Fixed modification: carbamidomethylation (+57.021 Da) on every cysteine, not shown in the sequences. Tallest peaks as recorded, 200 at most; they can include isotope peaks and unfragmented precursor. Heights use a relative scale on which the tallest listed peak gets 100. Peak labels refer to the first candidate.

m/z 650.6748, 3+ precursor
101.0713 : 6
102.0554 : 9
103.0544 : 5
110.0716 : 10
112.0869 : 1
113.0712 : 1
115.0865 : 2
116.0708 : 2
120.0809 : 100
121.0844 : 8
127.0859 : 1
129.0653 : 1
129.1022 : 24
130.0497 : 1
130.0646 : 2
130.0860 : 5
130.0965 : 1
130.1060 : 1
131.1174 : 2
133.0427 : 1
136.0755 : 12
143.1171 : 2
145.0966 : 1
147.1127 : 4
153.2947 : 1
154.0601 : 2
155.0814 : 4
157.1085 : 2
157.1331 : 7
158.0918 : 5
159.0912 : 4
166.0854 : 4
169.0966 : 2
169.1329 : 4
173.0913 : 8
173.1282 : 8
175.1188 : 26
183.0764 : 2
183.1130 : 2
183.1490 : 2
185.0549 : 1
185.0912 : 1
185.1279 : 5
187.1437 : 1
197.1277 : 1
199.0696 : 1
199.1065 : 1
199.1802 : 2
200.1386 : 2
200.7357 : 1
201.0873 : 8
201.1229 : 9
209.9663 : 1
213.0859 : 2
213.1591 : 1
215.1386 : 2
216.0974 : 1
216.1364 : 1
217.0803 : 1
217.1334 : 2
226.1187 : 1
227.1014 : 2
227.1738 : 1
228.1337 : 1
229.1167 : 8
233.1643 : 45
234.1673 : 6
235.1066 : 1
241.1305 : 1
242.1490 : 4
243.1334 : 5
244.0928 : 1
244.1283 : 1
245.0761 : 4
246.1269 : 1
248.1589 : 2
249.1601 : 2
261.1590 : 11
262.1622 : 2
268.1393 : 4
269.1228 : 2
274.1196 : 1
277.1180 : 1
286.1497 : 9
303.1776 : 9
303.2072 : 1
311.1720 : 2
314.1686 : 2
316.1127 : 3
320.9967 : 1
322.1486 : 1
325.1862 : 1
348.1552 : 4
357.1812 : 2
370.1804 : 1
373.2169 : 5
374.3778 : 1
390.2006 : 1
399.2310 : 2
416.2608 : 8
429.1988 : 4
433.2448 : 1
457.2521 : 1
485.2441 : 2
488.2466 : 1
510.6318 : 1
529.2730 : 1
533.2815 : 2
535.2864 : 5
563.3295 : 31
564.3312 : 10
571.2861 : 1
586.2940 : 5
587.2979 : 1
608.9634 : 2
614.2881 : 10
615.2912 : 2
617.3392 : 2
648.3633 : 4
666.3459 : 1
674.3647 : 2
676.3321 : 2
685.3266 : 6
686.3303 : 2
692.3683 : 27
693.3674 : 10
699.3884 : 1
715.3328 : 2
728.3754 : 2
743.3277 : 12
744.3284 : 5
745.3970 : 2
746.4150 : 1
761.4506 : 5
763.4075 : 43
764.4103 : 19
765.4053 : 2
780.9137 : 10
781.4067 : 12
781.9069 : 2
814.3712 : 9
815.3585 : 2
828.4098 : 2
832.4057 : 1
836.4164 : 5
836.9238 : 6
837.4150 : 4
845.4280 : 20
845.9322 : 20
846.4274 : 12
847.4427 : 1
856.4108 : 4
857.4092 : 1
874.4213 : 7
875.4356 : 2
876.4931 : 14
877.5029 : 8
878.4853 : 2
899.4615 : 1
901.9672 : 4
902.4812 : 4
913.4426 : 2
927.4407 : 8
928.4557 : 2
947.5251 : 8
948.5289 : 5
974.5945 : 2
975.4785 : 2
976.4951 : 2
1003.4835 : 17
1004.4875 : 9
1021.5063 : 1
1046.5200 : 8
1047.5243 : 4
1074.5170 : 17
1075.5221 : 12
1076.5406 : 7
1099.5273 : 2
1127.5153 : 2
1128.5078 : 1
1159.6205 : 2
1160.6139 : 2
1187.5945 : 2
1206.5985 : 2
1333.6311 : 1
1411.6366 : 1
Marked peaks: 175.1188 y1+; 303.1776 y2+; 416.2608 y3+; 563.3295 y4+; 692.3683 y5+; 763.4075 y6+; 876.4931 y7+; 947.5251 y8+; 780.9137 y13++; 845.4280 y14++; 901.9672 y15++; 261.1590 b2+; 390.2006 b3+; 617.3392 b5+; 745.3970 b6+; 1003.4835 b8+; 1074.5170 b9+; 1187.5945 b10+; 157.1085 y1-H2O+; 158.0918 y1-NH3+; 286.1497 y2-NH3+; 399.2310 y3-NH3+; 674.3647 y5-H2O+; 836.4164 y14-H2O++; 836.9238 y14-NH3++; 728.3754 b6-NH3+; 233.1643 a2+; 1046.5200 a9+; 157.1331 int(AL-CO); 173.0913 int(EA-CO); 183.0764 int(EA-H2O); 185.1279 int(AL); 201.0873 int(EA); 215.1386 int(LE-CO); 242.1490 int(LQ); 243.1334 int(LE); 277.1180 int(EF); 314.1686 int(LEA); 348.1552 int(AEF); 485.2441 int(EARQ); 101.0713 imm(Q); 102.0554 imm(E); 112.0869 imm(R-NH3); 120.0809 imm(F); 121.0844 imm(F) isotope; 234.1673 a2+ isotope; 262.1622 b2+ isotope; 564.3312 y4+ isotope; 693.3674 y5+ isotope; 764.4103 y6+ isotope; 845.9322 y14++ isotope; 846.4274 y14++ 2nd isotope; 877.5029 y7+ isotope; 948.5289 y8+ isotope; 1004.4875 b8+ isotope; 1047.5243 a9+ isotope; 1075.5221 b9+ isotope
Leading candidate: FLEARQEEALAEFLQR
Assignment confidence: secure
PTMs: none
Elemental formula: C87H136N24O27
From protein: Vacuolar protein sorting-associated protein 18 homolog (VPS18, Q9P253)
Location: 460-475

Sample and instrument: Organism(s): Homo sapiens. Sample conditions: material: fibroblast cells; treatment: interleukin 1-beta; extract: nuclear protein fraction; method: data-dependent LC-MS/MS, Q Exactive, label-free. The sample was digested using trypsin. Fragmentation | HCD.